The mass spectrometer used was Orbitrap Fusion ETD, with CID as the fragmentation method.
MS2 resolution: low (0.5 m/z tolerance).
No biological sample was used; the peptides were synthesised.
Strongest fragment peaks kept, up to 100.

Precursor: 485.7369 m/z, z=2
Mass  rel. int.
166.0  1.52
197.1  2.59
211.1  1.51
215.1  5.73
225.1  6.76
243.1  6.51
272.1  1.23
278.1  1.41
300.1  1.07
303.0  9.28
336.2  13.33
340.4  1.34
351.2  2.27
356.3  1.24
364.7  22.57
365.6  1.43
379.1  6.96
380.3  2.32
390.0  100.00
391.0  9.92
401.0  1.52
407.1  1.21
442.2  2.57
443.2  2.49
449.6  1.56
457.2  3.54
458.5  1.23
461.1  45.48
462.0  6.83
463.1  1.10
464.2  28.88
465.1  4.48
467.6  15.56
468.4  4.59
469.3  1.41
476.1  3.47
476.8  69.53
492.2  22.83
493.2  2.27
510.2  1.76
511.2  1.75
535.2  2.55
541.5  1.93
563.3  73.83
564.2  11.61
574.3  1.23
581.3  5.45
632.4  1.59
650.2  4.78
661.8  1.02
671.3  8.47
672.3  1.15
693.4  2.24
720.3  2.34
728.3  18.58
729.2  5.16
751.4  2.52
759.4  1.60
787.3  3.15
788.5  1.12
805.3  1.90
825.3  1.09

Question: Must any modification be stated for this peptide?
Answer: Yes, this peptide has oxidation on M9.

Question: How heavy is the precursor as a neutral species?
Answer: Taking the proton mass 1.00728 off the m/z and then multiplying by 2 gives 969.459 Da.

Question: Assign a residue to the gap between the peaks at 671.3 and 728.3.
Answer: With a residue mass of 57.0, glycine (G) matches the gap of 57.0.

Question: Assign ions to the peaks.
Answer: 215.1 (a2), 225.1 (b2-H2O), 243.1 (b2), 303.0 (y2), 336.2 (y6 2+), 364.7 (y7 2+), 379.1 (b4-H2O), 390.0 (y3), 391.0 (y3 isotope), 461.1 (y4), 462.0 (y4 isotope), 476.8 (p-H2O 2+), 492.2 (b5-H2O), 493.2 (b5-H2O isotope), 563.3 (b6-H2O), 564.2 (b6-H2O isotope), 581.3 (b6), 650.2 (b7-H2O), 671.3 (y6), 672.3 (y6 isotope), 728.3 (y7), 729.2 (y7 isotope), 787.3 (b8-H2O), 788.5 (b8-H2O isotope)

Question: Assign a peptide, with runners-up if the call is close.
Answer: ELGPLASHM(ox), 0.99

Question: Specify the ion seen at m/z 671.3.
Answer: The m/z 671.3 peak is y6, meaning the last 6 residues (PLASHM), charge 1+.

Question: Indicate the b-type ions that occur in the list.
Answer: b2 and b6.

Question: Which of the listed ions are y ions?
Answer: y2, y3, y4, y6 and y7.